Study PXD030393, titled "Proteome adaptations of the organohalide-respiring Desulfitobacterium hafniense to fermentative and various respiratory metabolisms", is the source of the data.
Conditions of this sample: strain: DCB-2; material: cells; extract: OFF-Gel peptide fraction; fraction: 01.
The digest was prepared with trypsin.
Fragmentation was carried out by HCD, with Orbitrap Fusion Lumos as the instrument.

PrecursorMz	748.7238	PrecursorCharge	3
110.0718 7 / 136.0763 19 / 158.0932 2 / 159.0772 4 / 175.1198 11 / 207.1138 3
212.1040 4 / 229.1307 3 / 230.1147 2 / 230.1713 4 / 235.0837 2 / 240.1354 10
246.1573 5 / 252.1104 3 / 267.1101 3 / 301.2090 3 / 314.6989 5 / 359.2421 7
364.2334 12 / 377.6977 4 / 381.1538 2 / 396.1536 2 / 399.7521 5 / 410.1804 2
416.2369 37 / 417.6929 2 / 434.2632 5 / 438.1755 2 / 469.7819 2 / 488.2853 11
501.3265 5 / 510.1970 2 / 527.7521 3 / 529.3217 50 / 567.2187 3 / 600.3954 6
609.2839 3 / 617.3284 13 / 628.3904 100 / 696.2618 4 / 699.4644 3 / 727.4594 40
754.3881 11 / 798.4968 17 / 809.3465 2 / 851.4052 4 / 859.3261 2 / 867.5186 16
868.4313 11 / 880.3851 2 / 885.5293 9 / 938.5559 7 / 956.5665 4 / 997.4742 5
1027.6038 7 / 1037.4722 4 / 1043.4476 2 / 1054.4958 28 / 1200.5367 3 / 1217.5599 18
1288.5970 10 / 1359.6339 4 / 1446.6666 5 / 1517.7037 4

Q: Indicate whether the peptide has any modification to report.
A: Yes. To be listed: a TMT 6/10/11-plex tag on the N-terminus.

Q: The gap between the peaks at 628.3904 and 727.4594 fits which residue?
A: Gap 99.0690: valine (V), residue mass 99.0684.

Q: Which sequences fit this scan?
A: [TMT6plex]-ADIVVASAAYGENHEEIAR
Match confidence: almost certain, 99%
Competing matches: none found

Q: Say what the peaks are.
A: y1 (175.1198); y2 (246.1573); y3 (359.2421); y4 (488.2853); y5 (617.3284); y6 (754.3881); y6++ (377.6977); y7 (868.4313); y8 (997.4742); y9 (1054.4958); y9++ (527.7521); y10 (1217.5599); y10++ (609.2839); y11 (1288.5970); y12 (1359.6339); y13 (1446.6666); y14 (1517.7037); b1 (301.2090); b2 (416.2369); b3 (529.3217); b4 (628.3904); b5 (727.4594); b6 (798.4968); b7 (885.5293); b8 (956.5665); b9 (1027.6038); y1-NH3 (158.0932); y2-NH3 (229.1307); y7-NH3 (851.4052); y9-NH3 (1037.4722); y10-NH3 (1200.5367); b7-H2O (867.5186); b8-H2O (938.5559); a3 (501.3265); a4 (600.3954); a5 (699.4644); int(AS) (159.0772); int(ASA-H2O) (212.1040); int(ASA) (230.1147); int(NH) (252.1104); int(HE) (267.1101); int(ENH) (381.1538); int(HEE) (396.1536); int(GENH) (438.1755); int(ENHE) (510.1970); H immonium (110.0718); Y immonium (136.0763); tag ion (230.1713)

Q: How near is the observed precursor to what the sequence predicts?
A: The theoretical m/z is 748.7201, which gives an error of +4.9 ppm.

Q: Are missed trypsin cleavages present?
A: Missed cleavages: none.